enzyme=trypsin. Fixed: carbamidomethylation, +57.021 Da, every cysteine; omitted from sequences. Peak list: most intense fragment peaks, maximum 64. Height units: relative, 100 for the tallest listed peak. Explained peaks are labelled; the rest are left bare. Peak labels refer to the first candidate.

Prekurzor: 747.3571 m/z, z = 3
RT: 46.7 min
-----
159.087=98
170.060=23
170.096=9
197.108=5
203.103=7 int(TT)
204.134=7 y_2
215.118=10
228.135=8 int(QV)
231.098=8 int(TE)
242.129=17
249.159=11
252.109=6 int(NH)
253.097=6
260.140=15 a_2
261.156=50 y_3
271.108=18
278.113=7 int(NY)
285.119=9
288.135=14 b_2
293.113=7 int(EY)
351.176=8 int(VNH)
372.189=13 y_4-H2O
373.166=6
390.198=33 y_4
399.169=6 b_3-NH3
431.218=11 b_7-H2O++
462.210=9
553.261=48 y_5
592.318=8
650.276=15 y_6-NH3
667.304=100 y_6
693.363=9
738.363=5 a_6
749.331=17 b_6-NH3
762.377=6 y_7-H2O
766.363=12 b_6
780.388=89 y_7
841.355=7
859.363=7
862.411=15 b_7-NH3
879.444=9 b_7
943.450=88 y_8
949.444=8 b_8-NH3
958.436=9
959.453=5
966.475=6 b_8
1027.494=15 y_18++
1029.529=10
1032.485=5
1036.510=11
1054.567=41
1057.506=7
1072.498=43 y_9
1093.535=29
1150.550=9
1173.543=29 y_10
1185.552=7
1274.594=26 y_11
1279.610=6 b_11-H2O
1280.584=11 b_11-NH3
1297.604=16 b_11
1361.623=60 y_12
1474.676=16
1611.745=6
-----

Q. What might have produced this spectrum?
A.
1. WTQVNHLSTTEYLNYEGGK [secure]